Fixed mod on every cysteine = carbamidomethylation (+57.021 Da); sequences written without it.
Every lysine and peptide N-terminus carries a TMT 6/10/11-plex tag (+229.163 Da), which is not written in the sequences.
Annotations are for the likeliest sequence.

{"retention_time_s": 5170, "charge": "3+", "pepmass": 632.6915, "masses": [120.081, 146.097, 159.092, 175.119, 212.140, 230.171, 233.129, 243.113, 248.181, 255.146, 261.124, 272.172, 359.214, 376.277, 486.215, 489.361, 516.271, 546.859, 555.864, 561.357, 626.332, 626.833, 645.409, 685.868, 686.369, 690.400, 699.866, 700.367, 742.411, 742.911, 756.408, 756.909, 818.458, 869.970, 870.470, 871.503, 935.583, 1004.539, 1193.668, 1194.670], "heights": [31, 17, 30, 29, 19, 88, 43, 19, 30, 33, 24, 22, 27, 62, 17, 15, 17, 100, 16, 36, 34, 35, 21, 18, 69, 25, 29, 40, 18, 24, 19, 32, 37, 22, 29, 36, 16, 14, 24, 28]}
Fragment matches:
m/z 175.119: y1+
m/z 272.172: y2+
m/z 645.409: y5+
m/z 871.503: y7+
m/z 1193.668: y10+
m/z 359.214: b1+
m/z 626.332: b9++
m/z 699.866: b10++
m/z 756.408: b11++
m/z 255.146: y2-NH3+
m/z 686.369: b4-NH3+
m/z 120.081: F immonium
m/z 230.171: whole tag
m/z 626.833: b9++ iso1
m/z 700.367: b10++ iso1
m/z 756.909: b11++ iso1
m/z 1194.670: y10+ iso1
Ranked matches:
  ESTRPPQPEFLLPR	99%
Modified residues: only the fixed ones; Calculated monoisotopic mass: 1895.0468 Da; Share of listed intensity explained: 48%; Backbone bonds with an ion: 8 of 13; Protein's organism: Mus musculus; Measured neutral mass: 1895.053 Da

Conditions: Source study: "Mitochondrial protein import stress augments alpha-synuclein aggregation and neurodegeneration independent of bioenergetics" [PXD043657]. Taxonomy: Mus musculus. Conditions of this sample: material: spinal cord, Triton X-100 insoluble fraction; extract: 0.5% Triton X-100 insoluble fraction. Enzymatic digestion was performed using trypsin. Source instrument: Orbitrap Fusion Lumos.